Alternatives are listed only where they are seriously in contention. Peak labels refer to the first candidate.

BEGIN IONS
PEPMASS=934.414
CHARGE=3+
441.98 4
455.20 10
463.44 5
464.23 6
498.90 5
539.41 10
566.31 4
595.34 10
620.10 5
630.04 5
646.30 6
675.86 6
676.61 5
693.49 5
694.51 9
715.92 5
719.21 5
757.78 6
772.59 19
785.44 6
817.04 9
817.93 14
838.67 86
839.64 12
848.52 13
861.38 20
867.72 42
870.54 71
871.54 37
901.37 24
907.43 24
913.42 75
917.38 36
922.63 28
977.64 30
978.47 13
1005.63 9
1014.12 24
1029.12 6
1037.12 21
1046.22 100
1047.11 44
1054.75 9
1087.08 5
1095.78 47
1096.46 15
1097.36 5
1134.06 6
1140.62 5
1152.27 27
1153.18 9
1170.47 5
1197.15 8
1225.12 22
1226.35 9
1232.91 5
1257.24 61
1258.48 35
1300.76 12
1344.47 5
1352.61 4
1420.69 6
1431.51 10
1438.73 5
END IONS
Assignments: y_7++ 455.20; y_8++ +S 498.90; y_10 +SS 1170.47; y_13 +SSS 1431.51; y_19++ 977.64; y_20++ +H 1046.22; y_21++ +V 1095.78; y_22++ +L 1152.27; y_24++ +PL 1257.24; y_24+++ 838.67; y_25++ +S 1300.76; y_25+++ 867.72; b_8 848.52; b_24++ 1197.15; y_20-H2O++ 1037.12; b_6-NH3 595.34; b_7-H2O 693.49; b_7-NH3 694.51; b_10-NH3 1005.63; b_14-H2O 1352.61; y_6 or b_16++ 772.59
Likeliest peptide: NSSPLLVHSSSSSSSSSSSSHSM[+15.9949]ESFR
Reliability: strong
PTMs: oxidation on M23
Molecular formula: C111H177N35O48S
Calculated monoisotopic mass: 2800.2206 Da
Cleavages seen: 11 of 26
Precursor neutral mass: 2800.220 Da
Order taken from the database: N1-S2, P4-L5, H21-E24, S25-R27

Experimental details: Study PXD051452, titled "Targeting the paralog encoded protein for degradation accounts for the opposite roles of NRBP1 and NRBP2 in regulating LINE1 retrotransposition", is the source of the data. Sample organism: Homo sapiens. Sample details: strain: MCF-7; material: cells; extract: immunoprecipitate, in-gel trypsin digest. Proteins were digested with trypsin. Fragment tolerance: 0.5 m/z.